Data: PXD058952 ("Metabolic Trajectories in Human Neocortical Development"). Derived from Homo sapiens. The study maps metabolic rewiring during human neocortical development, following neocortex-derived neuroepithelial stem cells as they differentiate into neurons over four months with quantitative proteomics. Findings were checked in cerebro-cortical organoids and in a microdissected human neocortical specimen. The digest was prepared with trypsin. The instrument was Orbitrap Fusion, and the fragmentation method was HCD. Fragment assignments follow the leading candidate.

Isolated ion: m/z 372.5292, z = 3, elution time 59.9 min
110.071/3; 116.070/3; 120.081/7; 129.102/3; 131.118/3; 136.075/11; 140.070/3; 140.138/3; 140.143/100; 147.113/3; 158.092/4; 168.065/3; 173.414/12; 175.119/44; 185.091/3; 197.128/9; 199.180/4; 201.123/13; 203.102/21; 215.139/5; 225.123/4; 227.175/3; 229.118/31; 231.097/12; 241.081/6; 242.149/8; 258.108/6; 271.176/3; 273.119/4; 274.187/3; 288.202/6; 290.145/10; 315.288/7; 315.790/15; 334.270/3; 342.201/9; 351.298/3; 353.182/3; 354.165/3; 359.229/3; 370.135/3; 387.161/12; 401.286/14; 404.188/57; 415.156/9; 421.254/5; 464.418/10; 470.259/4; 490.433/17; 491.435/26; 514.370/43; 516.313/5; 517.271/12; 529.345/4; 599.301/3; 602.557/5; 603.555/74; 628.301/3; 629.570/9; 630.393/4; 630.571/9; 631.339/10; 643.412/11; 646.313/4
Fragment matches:
- 404.19: y3
- 175.12: y1
- 229.12: b2
- 201.12: a2
- 387.16: y3-NH3
- 517.27: y4
- 290.15: y2
- 342.20: b3
- 646.31: y5
- 470.26: b4
- 158.09: y1-NH3
- 273.12: y2-NH3
- 628.30: y5-H2O
- 599.30: b5
Candidate: VELQELNDR [confident, 99%]
Modified residues: none; Calculated mass: 1114.5619 Da; Error: +3.5 ppm; Cleavages seen: 7 of 8; Measured neutral mass: 1114.566 Da; Order not fixed by the main ion series: V1-E2